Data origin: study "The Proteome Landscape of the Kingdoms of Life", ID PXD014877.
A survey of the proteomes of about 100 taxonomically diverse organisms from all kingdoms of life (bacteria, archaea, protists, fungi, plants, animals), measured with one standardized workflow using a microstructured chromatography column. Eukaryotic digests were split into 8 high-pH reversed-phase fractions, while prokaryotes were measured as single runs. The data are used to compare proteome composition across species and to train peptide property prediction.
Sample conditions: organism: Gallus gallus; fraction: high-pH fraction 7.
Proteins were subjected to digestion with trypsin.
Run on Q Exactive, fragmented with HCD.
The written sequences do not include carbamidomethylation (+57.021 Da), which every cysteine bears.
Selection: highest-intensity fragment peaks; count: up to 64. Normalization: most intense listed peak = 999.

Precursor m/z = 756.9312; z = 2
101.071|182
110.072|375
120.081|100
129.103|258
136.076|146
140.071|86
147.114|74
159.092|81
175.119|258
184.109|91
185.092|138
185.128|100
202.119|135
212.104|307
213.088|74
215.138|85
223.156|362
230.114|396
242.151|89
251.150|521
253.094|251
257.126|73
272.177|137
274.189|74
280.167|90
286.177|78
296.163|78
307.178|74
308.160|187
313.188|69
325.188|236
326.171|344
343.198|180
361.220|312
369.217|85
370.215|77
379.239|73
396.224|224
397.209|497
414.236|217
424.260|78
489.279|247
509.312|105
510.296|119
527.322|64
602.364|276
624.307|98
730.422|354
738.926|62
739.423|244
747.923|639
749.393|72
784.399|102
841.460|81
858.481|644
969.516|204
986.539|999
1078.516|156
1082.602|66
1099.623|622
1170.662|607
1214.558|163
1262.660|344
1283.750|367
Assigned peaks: y(1) +R (175.119) | y(2) +V (274.189) | y(3) +S (361.220) | y(4) +Q (489.279) | y(5) +L (602.364) | y(6) +Q (730.422) | y(7) +Q (858.481) | y(8) +Q (986.539) | y(9) +L (1099.623) | y(10) +A (1170.662) | y(11) +L (1283.750) | b(2) +QT (230.114) | b(3) +L (343.198) | b(4) +A (414.236) | b(5) +L (527.322) | y(7)-17 (841.460) | y(8)-17 (969.516) | y(9)-17 (1082.602) | b(2)-18 (212.104) | b(2)-17 (213.088) | b(3)-18 (325.188) | b(3)-17 (326.171) | b(4)-18 (396.224) | b(4)-17 (397.209) | b(5)-18 (509.312) | b(5)-17 (510.296) | a(1) (101.071) | a(2) (202.119) | precursor-18^2 (747.923) | LA internal (185.128) | TL internal (215.138) | LQ internal (242.151) | QQ internal (257.126) | TLA internal (286.177) | ALQ internal (313.188)
Rank 1: QTLALQQQLQSVR, high
Chemical formula: C64H113N21O21
Theoretical neutral mass: 1511.8420 Da
Precursor error: +3.9 ppm
Explained intensity: 67%
Cleavages seen: 11 of 12
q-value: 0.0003
Protein match: SWI/SNF-related matrix-associated actin-dependent regulator of chromatin subfamily E member 1-related (HMG20B, A0A8V1AF71)
Position in protein: 254-266
Precursor neutral mass: 1511.848 Da
Stretches of unproven order: Q1-T2